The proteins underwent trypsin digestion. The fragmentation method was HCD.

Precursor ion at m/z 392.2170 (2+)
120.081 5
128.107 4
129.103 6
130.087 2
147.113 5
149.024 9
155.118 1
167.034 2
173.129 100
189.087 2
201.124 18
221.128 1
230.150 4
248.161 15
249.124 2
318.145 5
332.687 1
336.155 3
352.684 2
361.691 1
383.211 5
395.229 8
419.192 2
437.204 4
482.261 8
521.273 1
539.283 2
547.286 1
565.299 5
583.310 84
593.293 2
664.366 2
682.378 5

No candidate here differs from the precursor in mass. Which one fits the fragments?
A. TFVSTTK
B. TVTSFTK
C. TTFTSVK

TVTSFTK (B).

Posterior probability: 99%
Fragment annotation: 147.113 = y1, 248.161 = y2, 395.229 = y3, 482.261 = y4, 583.310 = y5, 682.378 = y6, 201.124 = b2, 129.103 = y1-H2O, 130.087 = y1-NH3, 230.150 = y2-H2O, 565.299 = y5-H2O, 664.366 = y6-H2O, 332.687 = y6-H2O^2, 173.129 = a2, 383.211 = p-H2O^2, 189.087 = internal TS, 221.128 = internal FT-CO, 249.124 = internal FT, 318.145 = internal TSF-H2O, 336.155 = internal TSF, 437.204 = internal TSFT, 120.081 = Imm-F